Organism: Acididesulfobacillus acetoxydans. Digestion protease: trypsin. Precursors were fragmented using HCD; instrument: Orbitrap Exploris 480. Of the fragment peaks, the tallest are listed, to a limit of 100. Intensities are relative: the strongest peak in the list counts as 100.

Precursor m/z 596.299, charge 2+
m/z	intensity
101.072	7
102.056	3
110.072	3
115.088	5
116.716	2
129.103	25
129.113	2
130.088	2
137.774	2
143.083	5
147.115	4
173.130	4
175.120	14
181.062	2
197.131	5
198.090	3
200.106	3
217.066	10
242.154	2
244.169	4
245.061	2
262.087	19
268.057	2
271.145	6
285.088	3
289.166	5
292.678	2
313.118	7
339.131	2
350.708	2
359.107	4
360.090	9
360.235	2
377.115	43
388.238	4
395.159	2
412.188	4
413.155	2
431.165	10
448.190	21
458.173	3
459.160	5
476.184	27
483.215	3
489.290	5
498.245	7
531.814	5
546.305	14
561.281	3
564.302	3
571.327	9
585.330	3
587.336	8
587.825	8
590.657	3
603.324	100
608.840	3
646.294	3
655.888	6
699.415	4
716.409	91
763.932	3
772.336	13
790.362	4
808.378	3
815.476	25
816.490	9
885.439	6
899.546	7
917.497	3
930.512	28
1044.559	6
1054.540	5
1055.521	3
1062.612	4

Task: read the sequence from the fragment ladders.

Precursor m/z 596.299, charge 2+, neutral mass 1190.583 Da.

y series, reading in from the C-terminus, initial value water plus a proton (19.018):
y1 175.120: +156.102 = R
y ion 289.166: +114.046 = a mass that would fit N, or G + G
y ion 388.238: +99.072 = V
y ion 489.290: +101.052 = T
y ion 546.305: +57.015 = G
y ion 603.324: +57.019 = G
y ion 716.409: +113.085 = L/I
y ion 815.476: +99.067 = V
y ion 930.512: +115.036 = D
y ion 1044.559: +114.047 = N
Final y -> MH+: 147.03 = M(+15.99)

b ladder as read from the N-terminus, with a proton (1.007) as the base:
b2 262.087: +261.080 = possibly M(+15.99) + N
b3 377.115: +115.028 = D
b4 476.184: +99.069 = V
b6 646.294: +170.110 = possibly A + V, or G + L/I

That gives M[Oxidation]NDVLGGTV[gap 114.046]R; these steps do not settle the rest. L = Leu or Ile.

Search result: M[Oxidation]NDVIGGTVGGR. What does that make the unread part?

114.046 Da is GG, whose residues add up to 114.043.
Its calculated mass is 1190.571 Da, and the precursor gives 1190.583.

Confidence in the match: high, 99%
Marked peaks:
175.120 → y1
289.166 → y3
388.238 → y4
489.290 → y5
546.305 → y6
603.324 → y7
716.409 → y8
815.476 → y9
930.512 → y10
1044.559 → y11
262.087 → b2
377.115 → b3
476.184 → b4
646.294 → b6
198.090 → b2-CH4SO
245.061 → b2-NH3
313.118 → b3-CH4SO
359.107 → b3-H2O
360.090 → b3-NH3
412.188 → b4-CH4SO
458.173 → b4-H2O
459.160 → b4-NH3
448.190 → a4
564.302 → prec-CH4SO^2+
129.113 → imm R